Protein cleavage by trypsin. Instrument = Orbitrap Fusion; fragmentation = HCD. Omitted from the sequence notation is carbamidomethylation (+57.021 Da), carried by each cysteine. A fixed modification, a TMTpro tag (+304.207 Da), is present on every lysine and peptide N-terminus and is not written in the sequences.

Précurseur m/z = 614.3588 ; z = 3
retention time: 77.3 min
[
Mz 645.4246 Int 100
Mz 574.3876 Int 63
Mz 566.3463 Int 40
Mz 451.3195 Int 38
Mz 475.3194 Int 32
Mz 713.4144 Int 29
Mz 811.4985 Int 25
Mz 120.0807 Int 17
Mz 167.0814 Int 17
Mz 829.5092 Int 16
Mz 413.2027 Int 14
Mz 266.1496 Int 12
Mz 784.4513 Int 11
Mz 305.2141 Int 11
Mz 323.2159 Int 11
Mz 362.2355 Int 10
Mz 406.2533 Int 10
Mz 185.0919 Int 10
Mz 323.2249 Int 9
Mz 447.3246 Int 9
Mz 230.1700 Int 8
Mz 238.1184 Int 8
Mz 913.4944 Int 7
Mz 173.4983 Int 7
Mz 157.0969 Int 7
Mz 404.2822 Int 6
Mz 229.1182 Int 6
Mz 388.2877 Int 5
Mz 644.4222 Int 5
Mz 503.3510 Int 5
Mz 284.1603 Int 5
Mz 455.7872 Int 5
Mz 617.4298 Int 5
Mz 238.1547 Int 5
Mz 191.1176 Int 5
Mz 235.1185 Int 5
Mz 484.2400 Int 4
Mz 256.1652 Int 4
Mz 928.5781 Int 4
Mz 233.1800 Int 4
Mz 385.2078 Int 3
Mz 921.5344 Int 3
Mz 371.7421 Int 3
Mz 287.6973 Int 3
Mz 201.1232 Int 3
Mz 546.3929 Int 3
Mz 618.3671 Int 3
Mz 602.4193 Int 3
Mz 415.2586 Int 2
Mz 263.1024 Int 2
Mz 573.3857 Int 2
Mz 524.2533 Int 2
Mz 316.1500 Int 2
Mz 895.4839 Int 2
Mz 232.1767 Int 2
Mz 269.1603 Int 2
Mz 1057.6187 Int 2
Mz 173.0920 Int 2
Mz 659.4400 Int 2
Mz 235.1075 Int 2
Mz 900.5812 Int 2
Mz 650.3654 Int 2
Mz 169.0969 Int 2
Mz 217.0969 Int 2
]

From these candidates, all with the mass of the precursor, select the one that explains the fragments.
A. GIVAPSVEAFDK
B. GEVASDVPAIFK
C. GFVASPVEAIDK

It's A: GIVAPSVEAFDK. Count of matched b and y ions: 12 for A, 2 for B and 3 for C.

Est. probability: 0.99
Ion assignments: y1 (451.3195), y2 (566.3463), y3 (713.4144), y4 (784.4513), y5 (913.4944), b1 (362.2355), b2 (475.3194), b3 (574.3876), b4 (645.4246), b6 (829.5092), b7 (928.5781), b8 (1057.6187), y5-H2O (895.4839), b6-H2O (811.4985), a2 (447.3246), a3 (546.3929), a4 (617.4298), a7 (900.5812), PS-CO internal (157.0969), PS-H2O internal (167.0814), AP internal (169.0969), PS internal (185.0919), VE-CO internal (201.1232), VE internal (229.1182), FD-CO internal (235.1075), FD internal (263.1024), PSV-H2O internal (266.1496), PSV internal (284.1603), SVE internal (316.1500), PSVE internal (413.2027), PSVEA internal (484.2400), F immonium (120.0807), tag ion (305.2141)